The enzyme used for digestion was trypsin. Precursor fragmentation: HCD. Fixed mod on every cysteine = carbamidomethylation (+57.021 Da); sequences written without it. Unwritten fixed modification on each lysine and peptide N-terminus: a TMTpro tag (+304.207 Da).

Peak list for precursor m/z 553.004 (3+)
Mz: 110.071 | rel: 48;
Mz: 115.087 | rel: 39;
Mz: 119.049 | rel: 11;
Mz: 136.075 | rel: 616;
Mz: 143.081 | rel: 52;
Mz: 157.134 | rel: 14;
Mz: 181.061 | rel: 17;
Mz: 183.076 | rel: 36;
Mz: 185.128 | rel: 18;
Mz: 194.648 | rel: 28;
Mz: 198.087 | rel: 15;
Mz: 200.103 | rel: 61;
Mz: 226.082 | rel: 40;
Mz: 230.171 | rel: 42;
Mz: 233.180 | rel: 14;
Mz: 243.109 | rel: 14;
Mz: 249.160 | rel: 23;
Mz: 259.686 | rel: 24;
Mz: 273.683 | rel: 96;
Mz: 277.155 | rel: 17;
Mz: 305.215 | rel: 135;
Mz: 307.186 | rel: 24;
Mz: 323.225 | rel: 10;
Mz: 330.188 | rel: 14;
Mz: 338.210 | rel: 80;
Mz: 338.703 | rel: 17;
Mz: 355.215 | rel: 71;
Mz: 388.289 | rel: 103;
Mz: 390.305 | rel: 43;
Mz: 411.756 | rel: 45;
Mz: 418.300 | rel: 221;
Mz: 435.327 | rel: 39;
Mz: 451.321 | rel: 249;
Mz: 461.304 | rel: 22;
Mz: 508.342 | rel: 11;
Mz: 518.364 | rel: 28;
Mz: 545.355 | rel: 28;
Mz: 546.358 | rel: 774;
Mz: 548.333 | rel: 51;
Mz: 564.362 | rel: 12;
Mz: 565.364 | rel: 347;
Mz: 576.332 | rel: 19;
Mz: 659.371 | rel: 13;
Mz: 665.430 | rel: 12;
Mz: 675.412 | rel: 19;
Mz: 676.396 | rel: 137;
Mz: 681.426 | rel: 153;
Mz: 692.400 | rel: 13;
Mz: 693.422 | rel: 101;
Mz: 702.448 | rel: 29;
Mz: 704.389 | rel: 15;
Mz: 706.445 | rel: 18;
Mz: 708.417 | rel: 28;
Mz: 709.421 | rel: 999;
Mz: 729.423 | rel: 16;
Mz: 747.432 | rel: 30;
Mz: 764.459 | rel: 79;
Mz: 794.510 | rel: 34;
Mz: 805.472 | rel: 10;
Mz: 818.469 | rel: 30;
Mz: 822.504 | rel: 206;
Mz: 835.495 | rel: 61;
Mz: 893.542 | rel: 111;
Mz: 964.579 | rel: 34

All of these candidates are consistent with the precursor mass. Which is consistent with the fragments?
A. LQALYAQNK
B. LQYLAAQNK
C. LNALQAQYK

Answer: B (LQYLAAQNK).

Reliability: secure
Annotated peaks: 115.087: internal AA-CO | 136.075: imm. Y | 143.081: internal AA | 157.134: internal LA-CO | 185.128: internal LA | 200.103: internal AQ | 243.109: internal QN | 249.160: internal YL-CO | 277.155: internal YL | 305.215: cleaved tag | 338.703: y3-NH3++ | 390.305: a1 | 418.300: b1 | 451.321: y1 | 518.364: a2 | 546.358: b2 | 548.333: y2-NH3 | 565.364: y2 | 675.412: y3-H2O | 676.396: y3-NH3 | 681.426: a3 | 692.400: b3-NH3 | 693.422: y3 | 709.421: b3 | 747.432: y4-NH3 | 764.459: y4 | 794.510: a4 | 805.472: b4-NH3 | 818.469: y5-NH3 | 822.504: b4 | 835.495: y5 | 893.542: b5 | 964.579: b6